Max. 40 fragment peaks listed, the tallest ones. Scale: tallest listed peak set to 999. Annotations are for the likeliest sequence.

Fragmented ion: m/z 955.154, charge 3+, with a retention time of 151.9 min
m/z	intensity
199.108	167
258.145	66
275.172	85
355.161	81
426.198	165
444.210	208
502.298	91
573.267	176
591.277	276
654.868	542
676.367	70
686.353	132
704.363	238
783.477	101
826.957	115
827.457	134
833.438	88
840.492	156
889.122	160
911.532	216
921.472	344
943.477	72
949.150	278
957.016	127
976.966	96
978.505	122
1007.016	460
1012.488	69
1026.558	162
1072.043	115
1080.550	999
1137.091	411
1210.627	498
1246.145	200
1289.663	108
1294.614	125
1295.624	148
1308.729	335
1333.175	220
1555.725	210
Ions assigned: 1080.550 -> y21(2+), 654.868 -> y13(2+), 1210.627 -> y23(2+), 1007.016 -> y20(2+), 1137.091 -> y22(2+), 921.472 -> y27(3+), 1308.729 -> y13, 949.150 -> p-18(3+), 591.277 -> b6, 704.363 -> b7, 1333.175 -> y26(2+), 911.532 -> y9, 1555.725 -> b15, 444.210 -> b5, 1246.145 -> y24(2+), 573.267 -> b6-18, 199.108 -> b2, 426.198 -> b5-18, 1026.558 -> y10, 889.122 -> y26(3+), 840.492 -> y8, 827.457 -> y16(2+) M+1, 686.353 -> b7-18, 978.505 -> y19(2+), 826.957 -> y16(2+), 1072.043 -> y21-17(2+), 1289.663 -> y25(2+), 783.477 -> y7, 976.966 -> b19(2+), 502.298 -> y4, 275.172 -> y2, 355.161 -> b4-18, 676.367 -> a7, 1012.488 -> b20(2+), 258.145 -> a3
Possible sequences: {"TPSSAFIFGSTDKSEPGKDAGPLANLQK": 0.99}
Monoisotopic mass: 2862.4400 Da
Organism: Drosophila melanogaster
Neutral mass: 2862.440 Da
Stretches of unproven order: S10-D12, K13-E15, P16-K18, P22-A24, N25-L26, Q27-K28

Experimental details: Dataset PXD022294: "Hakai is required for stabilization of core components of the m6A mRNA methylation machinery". organism=Drosophila melanogaster. The digesting enzyme was trypsin. Precursors were fragmented using HCD; instrument: Q Exactive Plus.